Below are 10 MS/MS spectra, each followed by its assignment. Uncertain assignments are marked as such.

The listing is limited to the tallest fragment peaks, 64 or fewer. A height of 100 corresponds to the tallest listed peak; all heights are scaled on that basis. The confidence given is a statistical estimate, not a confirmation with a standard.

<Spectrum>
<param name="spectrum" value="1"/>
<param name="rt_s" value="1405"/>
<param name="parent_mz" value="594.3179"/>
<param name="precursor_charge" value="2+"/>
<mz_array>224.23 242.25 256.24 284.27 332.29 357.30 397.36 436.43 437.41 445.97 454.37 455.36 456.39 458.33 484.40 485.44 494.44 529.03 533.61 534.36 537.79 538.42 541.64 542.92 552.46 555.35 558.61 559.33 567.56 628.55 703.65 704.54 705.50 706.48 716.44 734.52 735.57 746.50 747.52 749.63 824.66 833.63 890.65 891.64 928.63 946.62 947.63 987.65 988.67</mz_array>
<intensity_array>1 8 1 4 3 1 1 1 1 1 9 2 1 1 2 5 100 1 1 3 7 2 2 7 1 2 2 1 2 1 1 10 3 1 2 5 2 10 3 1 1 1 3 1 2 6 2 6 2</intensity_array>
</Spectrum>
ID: LSPWIHPDSK(+8)
ID confidence: very strong, 99%
Competing matches: none found
Modified residues: a heavy SILAC label on K10
Molecular formula: C49[13C]6H82N12[15N]2O15
Annotated peaks: 494.44: y8++, 704.54: y6, 454.37: y4, 242.25: y2, 987.65: y8, 946.62: b8, 485.44: y8-H2O++, 734.52: b6, 890.65: y7, 705.50: y6 iso1, 928.63: b8-H2O, 988.67: y8 iso1, 947.63: b8 iso1, 735.57: b6 iso1, 455.36: y4 iso1, 891.64: y7 iso1

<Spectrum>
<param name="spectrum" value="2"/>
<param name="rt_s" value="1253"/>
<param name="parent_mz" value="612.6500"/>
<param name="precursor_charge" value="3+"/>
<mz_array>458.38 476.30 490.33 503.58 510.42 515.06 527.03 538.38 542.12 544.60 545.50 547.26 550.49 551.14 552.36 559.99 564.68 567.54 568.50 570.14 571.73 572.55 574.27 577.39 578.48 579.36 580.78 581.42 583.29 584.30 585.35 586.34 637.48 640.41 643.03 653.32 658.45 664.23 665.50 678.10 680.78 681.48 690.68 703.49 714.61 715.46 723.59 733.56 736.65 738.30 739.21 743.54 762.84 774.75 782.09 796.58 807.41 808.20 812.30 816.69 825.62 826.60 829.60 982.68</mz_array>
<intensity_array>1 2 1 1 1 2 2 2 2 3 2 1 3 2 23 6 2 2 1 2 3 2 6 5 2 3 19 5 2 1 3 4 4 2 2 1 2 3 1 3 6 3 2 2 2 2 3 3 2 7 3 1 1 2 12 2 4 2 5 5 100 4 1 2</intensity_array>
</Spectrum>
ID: SVSSDSLGPPR(+10)PVSTSSR(+10)
ID confidence: very strong, 99%
Competing matches: none found
Modified residues: a heavy SILAC label on R11 and a heavy SILAC label on R18
Molecular formula: C62[13C]12H126N16[15N]8O29
Annotated peaks: 825.62: y16++, 552.36: y10++, 580.78: y11++, 782.09: y15++, 637.48: y12++

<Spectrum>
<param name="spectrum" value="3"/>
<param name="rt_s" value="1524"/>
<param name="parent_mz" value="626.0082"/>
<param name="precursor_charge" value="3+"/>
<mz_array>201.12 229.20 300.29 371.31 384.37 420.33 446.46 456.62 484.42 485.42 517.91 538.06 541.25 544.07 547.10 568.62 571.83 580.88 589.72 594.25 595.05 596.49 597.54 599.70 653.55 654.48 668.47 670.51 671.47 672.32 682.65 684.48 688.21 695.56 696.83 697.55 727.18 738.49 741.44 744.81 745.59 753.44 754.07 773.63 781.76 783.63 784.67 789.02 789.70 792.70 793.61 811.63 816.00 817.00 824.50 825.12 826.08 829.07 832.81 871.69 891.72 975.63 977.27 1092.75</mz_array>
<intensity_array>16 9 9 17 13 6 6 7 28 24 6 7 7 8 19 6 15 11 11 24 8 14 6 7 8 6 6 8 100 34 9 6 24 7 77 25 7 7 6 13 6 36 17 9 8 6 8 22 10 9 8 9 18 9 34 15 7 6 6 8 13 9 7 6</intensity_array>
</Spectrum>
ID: DLAALGDK(+8)VNSLGETAQR(+10)
ID confidence: very strong, 99%
Competing matches: none found
Modified residues: a heavy SILAC label on K8 and a heavy SILAC label on R18
Molecular formula: C65[13C]12H132N18[15N]6O29
Annotated peaks: 671.47: y6, 696.83: b14++ or y13++, 753.44: y14++, 672.32: y6 iso1, 824.50: y16++, 484.42: b5, 485.42: y4, 789.02: y15++, 547.10: b11++, 371.31: b4, 596.49: y5-H2O, 384.37: y3, 891.72: b9, 792.70: b8, 300.29: b3, 229.20: b2, 773.63: b16-H2O++, 871.69: y8, 784.67: y7, 653.55: y6-H2O, 538.06: b11-H2O++, 668.47: y12++, 597.54: y5-H2O iso1, 1092.75: b11, 446.46: b9++

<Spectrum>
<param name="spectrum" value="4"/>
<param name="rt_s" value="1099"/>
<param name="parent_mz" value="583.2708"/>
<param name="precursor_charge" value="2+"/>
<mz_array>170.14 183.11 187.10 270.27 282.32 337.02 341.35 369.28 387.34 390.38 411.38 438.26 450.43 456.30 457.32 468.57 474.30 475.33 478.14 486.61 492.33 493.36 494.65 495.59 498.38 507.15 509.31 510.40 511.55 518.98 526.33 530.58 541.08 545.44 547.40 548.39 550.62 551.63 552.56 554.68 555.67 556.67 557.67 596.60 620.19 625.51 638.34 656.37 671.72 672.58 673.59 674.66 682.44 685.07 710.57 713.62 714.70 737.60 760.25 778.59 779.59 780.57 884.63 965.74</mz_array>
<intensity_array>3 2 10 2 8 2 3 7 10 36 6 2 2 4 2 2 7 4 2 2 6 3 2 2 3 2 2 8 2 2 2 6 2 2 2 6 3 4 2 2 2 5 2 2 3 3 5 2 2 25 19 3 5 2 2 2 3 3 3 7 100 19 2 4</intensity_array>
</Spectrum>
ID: EAGEPGDVEPR(+10)
ID confidence: very strong, 99%
Competing matches: none found
Modified residues: a heavy SILAC label on R11
Molecular formula: C41[13C]6H74N10[15N]4O20
Annotated peaks: 779.59: y7, 390.38: y7++, 780.57: y7 iso1, 387.34: b4, 510.40: y4, 282.32: y2, 369.28: b4-H2O, 411.38: y3, 492.33: y4-H2O, 638.34: b7-H2O, 682.44: y6, 456.30: a5, 965.74: y9, 625.51: y5, 656.37: b7, 518.98: y10++, 511.55: y4 iso1

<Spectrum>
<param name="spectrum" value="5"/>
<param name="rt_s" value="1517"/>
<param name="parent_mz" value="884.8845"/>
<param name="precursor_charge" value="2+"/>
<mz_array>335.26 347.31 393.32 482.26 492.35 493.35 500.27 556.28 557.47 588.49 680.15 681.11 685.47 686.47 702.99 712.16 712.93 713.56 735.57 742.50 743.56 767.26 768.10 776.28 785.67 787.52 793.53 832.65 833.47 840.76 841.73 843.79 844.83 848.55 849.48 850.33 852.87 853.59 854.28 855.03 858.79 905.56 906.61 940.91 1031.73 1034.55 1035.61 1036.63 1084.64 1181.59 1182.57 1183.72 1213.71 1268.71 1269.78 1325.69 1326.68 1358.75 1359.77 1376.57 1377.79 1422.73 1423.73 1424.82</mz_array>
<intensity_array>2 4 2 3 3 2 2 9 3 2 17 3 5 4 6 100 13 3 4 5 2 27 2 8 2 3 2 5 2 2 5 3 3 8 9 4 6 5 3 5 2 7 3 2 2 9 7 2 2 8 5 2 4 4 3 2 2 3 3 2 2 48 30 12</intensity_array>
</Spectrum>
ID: FAQPGSFE(cam)YEYAM(ox)R
ID confidence: weak, 60%
Competing matches: FAQPGSFEYE(cam)YAM(ox)R - very weak, 15%
Annotated peaks (first sequence): 712.16: y11++, 1422.73: y11, 1423.73: y11 iso1, 1034.55: y7, 556.28: y4, 848.55: y6, 1181.59: y8, 1035.61: y7 iso1, 1182.57: y8 iso1, 685.47: y5, 347.31: b3, 1213.71: b10, 735.57: b7, 1268.71: y9, 1358.75: b11-H2O, 557.47: y4 iso1, 1269.78: y9 iso1, 588.49: b6, 1376.57: b11, 393.32: y3, 1325.69: y10, 1084.64: b9

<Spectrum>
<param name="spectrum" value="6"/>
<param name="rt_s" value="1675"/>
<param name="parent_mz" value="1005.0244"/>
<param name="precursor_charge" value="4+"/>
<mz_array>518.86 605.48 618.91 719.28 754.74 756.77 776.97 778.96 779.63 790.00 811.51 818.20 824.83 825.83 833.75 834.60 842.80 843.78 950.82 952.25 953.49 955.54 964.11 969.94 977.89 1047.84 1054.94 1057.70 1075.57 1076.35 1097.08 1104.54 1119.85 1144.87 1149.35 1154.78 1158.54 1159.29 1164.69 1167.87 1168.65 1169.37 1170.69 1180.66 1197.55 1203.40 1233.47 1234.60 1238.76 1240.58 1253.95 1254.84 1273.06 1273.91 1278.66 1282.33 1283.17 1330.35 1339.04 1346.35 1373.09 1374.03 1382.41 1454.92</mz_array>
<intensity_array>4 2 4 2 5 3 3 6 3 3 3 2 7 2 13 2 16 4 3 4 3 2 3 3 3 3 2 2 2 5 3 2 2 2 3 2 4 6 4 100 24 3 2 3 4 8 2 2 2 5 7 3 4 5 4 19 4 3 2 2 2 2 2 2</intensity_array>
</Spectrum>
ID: SPPVQPHTPVTISLGTAPSLQNNQPVEFNHAINYVNK(+8)
ID confidence: strong, 90%
Competing matches: none found
Modified residues: a heavy SILAC label on K37
Molecular formula: C173[13C]6H278N48[15N]2O55
Annotated peaks: 1167.87: y20++, 1282.33: y23++, 842.80: b17++, 833.75: b17-H2O++, 1382.41: y25++, 1075.57: y18++, 1454.92: b14

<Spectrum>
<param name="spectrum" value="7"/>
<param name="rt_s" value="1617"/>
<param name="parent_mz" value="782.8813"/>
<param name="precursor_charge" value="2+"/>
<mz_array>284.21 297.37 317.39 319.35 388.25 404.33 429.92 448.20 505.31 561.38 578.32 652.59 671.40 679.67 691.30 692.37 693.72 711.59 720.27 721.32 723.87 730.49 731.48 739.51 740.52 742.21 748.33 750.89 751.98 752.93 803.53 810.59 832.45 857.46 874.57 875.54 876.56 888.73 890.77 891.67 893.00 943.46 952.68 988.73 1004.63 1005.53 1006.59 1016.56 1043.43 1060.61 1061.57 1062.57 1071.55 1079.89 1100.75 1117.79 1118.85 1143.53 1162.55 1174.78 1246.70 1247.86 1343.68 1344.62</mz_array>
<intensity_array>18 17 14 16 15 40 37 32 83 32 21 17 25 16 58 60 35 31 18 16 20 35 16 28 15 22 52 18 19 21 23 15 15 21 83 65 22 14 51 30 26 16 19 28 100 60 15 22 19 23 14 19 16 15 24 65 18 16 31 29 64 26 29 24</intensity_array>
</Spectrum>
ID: (cam)-C(cam)TELNQAWTSLGK
ID confidence: weak, 60%
Competing matches: C(cam)TE(cam)LNQAWTSLGK - very weak, 5%
Annotated peaks (first sequence): 1004.63: y9, 874.57: b7, 505.31: y5, 1117.79: y10, 1246.70: y11, 1005.53: y9 iso1, 691.30: y6, 890.77: y8, 404.33: y4, 448.20: b3, 561.38: b4, 891.67: y8 iso1, 1343.68: b11-H2O, 1247.86: y11 iso1, 1100.75: y10-NH3, 1344.62: b11-H2O iso1, 803.53: b6, 1060.61: b8, 857.46: b7-NH3, 1043.43: b8-NH3, 1118.85: y10 iso1, 319.35: b2, 1143.53: b9-H2O, 317.39: y3, 1061.57: b8 iso1

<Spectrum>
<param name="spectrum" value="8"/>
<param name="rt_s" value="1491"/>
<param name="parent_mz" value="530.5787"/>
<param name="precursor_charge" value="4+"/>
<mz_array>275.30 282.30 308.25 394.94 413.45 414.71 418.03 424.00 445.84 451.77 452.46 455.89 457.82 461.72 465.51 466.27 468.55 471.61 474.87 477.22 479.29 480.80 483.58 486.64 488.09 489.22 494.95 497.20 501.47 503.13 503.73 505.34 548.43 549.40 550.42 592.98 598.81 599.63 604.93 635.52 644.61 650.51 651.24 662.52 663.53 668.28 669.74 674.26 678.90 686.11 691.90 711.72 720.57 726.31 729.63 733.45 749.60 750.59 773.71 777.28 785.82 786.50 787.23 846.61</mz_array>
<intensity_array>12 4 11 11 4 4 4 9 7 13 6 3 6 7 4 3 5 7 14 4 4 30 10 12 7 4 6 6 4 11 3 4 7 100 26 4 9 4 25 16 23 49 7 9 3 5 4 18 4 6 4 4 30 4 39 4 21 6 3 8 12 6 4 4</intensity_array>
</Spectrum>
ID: VAHPIR(+10)PK(+8)PPSATSIPAILK(+8)
ID confidence: very strong, 99%
Competing matches: none found
Modified residues: a heavy SILAC label on R6, a heavy SILAC label on K8 and a heavy SILAC label on K20
Molecular formula: C79[13C]18H165N19[15N]8O24
Annotated peaks: 549.40: y5, 650.51: y18+++, 729.63: b14++, 720.57: b14-H2O++, 550.42: y5 iso1, 604.93: y17+++, 644.61: y6-H2O or y18-H2O+++, 749.60: y7, 674.26: y19+++, 635.52: b12++, 785.82: b15++, 275.30: y5++, 308.25: b3, 662.52: y6, 777.28: b15-H2O++, 452.46: y4, 750.59: y7 iso1, 663.53: y6 iso1

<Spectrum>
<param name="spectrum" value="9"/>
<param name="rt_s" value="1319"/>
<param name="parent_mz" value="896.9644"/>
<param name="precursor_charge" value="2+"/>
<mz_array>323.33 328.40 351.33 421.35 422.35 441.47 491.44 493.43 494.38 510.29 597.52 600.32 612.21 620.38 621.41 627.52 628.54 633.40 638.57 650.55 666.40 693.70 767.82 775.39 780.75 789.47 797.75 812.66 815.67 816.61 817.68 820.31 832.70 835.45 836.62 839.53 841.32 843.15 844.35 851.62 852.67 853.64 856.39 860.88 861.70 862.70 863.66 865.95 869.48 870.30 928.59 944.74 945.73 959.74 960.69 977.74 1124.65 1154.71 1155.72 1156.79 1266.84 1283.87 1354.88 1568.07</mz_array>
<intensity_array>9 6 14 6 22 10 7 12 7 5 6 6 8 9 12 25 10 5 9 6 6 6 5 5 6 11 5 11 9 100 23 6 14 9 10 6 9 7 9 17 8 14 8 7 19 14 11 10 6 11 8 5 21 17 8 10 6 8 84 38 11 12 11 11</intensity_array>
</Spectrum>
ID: QPAAAAQPLEPGPGPPER(+10)
ID confidence: strong, 90%
Competing matches: none found
Modified residues: a heavy SILAC label on R18
Molecular formula: C72[13C]6H123N19[15N]4O25
Annotated peaks: 816.61: y8, 1155.72: y11, 1156.79: y11 iso1, 817.68: y8 iso1, 422.35: b5-NH3, 945.73: y9, 959.74: b10-H2O, 351.33: b4-NH3, 493.43: b6-NH3, 1283.87: y12, 621.41: b7-NH3, 1354.88: y13, 1266.84: y12-NH3, 1568.07: y16, 977.74: b10, 638.57: b7, 620.38: b7-H2O, 928.59: y9-NH3, 491.44: y4-NH3, 421.35: b5-H2O, 510.29: b6

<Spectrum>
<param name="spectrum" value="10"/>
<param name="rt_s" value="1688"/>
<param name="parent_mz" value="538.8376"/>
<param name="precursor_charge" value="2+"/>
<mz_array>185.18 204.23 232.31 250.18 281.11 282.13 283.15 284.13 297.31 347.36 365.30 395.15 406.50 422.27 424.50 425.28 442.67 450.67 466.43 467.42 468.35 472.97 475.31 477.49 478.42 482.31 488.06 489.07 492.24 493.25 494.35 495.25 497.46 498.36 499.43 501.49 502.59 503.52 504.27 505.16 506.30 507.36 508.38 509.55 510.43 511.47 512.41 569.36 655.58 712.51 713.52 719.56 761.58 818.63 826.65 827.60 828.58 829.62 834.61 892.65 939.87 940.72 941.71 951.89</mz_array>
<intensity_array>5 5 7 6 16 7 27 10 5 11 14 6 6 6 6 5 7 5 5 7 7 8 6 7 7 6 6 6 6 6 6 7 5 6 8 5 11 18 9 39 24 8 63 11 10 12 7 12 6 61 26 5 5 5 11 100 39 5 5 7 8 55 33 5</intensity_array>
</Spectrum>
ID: K(+8)LDGFPLLR(+10)
ID confidence: very strong, 99%
Competing matches: none found
Modified residues: a heavy SILAC label on K1 and a heavy SILAC label on R9
Molecular formula: C38[13C]12H83N7[15N]6O12
Annotated peaks: 827.60: y7, 508.38: y4, 712.51: y6, 940.72: y8, 828.58: y7 iso1, 941.71: y8 iso1, 713.52: y6 iso1, 365.30: b3, 569.36: b5, 509.55: y4 iso1, 347.36: b3-H2O, 232.31: b2-H2O, 892.65: b8, 655.58: y5, 250.18: b2, 422.27: b4, 185.18: y1, 761.58: b7-H2O

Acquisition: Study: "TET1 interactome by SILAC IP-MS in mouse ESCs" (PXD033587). The material is from Mus musculus. The study asks whether TET1 has catalytic activity-independent functions at bivalent genes in mouse embryonic stem cells by mapping its protein interactome. FLAG-tagged TET1 immunoprecipitates were compared with empty-vector immunoprecipitates by SILAC, in two label-swapped biological replicates. Sample details: material: embryonic stem cells; silac mix: empty vector IP (light) vs Tet1 FLAG IP (heavy). Proteins were cut into peptides with trypsin. Instrument: LTQ Orbitrap Velos, CID. Fragment m/z values are accurate only to about 0.5.